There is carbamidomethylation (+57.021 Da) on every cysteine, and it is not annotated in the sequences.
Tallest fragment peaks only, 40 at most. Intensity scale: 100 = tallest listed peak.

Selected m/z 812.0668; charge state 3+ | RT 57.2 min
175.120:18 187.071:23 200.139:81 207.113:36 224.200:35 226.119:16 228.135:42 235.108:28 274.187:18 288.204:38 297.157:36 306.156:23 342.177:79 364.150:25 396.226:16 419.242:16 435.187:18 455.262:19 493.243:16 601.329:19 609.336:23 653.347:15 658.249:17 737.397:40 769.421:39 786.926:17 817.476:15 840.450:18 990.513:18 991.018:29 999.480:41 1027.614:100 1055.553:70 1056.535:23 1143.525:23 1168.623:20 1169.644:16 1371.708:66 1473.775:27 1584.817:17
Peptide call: DASDTWWVPAHLGGTAPTPAEVR (fairly high)
Mods: none
Calculated monoisotopic mass: 2433.1713 Da
Mass error: +3.0 ppm
Intensity explained: 33%
Bond coverage: 10 of 22
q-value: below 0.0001
Precursor neutral mass: 2433.179 Da
Residues whose order the peaks leave open: D1-A2, S3-W7, P9-A10, G13-T15, P17-E21
Peak annotations:
175.120  y1
187.071  b2
228.135  int LGG
274.187  y2
306.156  int PAH
419.242  int PAHL
653.347  y13++
658.249  b6-H2O
737.397  y15++
769.421  y7
786.926  y16++
840.450  y8
1055.553  y11
1168.623  y12
1473.775  y15

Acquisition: The sample analysed here came from Streptomyces peucetius subsp. caesius. Cleaved with trypsin. The spectra come from Q Exactive HF, and fragmentation was by HCD.